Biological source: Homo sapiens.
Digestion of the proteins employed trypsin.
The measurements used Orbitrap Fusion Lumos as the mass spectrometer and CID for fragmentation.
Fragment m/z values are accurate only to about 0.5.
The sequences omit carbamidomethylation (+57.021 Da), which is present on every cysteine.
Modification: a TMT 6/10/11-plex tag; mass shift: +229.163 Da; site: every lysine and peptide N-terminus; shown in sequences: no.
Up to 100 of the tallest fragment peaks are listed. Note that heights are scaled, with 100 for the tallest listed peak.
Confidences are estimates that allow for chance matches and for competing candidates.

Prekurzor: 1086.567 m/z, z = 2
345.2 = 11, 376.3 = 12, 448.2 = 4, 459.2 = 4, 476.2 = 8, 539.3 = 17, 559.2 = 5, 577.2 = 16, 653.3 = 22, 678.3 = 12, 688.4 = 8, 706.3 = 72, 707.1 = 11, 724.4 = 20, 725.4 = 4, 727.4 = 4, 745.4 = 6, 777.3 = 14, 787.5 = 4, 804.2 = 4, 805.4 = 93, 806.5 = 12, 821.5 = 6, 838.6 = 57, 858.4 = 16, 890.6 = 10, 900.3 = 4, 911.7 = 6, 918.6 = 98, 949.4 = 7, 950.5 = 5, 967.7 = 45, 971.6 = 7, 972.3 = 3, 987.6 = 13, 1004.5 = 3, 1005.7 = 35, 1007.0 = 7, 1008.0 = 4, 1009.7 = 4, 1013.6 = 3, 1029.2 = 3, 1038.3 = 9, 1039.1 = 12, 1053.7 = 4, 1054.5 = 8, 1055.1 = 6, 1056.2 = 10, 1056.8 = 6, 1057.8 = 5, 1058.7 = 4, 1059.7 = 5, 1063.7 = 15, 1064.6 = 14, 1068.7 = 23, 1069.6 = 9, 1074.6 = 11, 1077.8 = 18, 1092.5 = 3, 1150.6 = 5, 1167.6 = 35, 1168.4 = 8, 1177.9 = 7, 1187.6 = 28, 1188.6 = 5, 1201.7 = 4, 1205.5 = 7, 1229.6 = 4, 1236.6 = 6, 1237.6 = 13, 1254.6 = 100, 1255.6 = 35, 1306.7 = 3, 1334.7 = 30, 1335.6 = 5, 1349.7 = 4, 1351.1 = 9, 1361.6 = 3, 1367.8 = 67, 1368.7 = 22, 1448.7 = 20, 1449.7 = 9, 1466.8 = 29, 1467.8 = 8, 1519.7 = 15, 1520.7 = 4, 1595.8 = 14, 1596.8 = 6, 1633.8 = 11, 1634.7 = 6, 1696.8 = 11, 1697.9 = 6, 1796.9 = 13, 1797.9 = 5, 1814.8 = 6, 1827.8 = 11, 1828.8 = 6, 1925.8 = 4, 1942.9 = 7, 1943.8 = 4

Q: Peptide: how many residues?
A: 15 residues in total.

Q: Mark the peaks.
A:
1254.6 y9
918.6 b6
805.4 b5
706.3 b4
1367.8 y10
838.6 y5
967.7 y6
1005.7 b7
1255.6 y9 M+1
1167.6 y8
1334.7 b10
1466.8 y11
1187.6 b9-H2O
653.3 y3
1368.7 y10 M+1
1448.7 b11
724.4 y4
1077.8 precursor-H2O^2
539.3 y2
577.2 b3
1519.7 b12
1595.8 y12
777.3 a5
1237.6 y9-NH3
1796.9 b14
376.3 y1
806.5 b5 M+1
678.3 a4
707.1 b4 M+1
1827.8 y14
345.2 b1
1633.8 b13
1696.8 y13
1074.6 b8-H2O
1449.7 b11 M+1
1467.8 y11 M+1
476.2 b2
1168.4 y8 M+1
688.4 b4-H2O
949.4 y6-H2O
1205.5 b9
1634.7 b13 M+1
1697.9 y13 M+1
1596.8 y12 M+1
1236.6 y9-H2O
1828.8 y14 M+1
1797.9 b14 M+1
1150.6 y8-NH3
1335.6 b10 M+1
559.2 b3-H2O
1520.7 b12 M+1
459.2 b2-NH3
725.4 y4 M+1
448.2 a2
1349.7 y10-H2O
900.3 b6-H2O
787.5 b5-H2O
1092.5 b8
1306.7 a10

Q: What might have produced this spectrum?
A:
* DMTEVISSLENANYK (99%)

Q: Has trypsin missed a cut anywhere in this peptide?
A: No, none.

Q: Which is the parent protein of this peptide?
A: Complement C2 (C2, P06681), residues 315 to 329.

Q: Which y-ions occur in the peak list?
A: y1, y2, y3, y4, y5, y6, y8, y9, y10, y11, y12, y13 and y14.